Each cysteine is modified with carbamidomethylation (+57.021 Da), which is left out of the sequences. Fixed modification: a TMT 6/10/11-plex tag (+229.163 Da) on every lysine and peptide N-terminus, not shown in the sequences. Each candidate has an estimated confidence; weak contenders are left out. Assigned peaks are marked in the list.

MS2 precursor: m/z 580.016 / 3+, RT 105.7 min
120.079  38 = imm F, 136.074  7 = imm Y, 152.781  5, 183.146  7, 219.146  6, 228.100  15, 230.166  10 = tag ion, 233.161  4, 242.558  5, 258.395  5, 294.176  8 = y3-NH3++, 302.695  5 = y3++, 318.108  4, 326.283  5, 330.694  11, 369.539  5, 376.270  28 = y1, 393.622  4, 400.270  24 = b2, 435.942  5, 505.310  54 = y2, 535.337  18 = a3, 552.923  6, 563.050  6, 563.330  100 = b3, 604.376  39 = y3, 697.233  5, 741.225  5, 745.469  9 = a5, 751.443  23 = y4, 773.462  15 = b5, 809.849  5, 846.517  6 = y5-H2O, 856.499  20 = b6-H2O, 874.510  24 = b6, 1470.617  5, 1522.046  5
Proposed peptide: IGYPITLFVEK (confidence 99%)
Modified residues: only the fixed ones
Chemical formula: C79[13C]8H138N14[15N]2O20
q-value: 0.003
From protein: Heat shock protein HSP 90-alpha (Hsp90aa1, P07901)
Cleavage: one end was not made by the enzyme
Stretches of unproven order: I1-G2, P4-I5

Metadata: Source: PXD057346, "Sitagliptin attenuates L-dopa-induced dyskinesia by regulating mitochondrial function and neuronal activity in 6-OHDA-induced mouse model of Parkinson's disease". Biological source: Mus musculus. Cleaved with trypsin. Instrument: Orbitrap Exploris 240, HCD.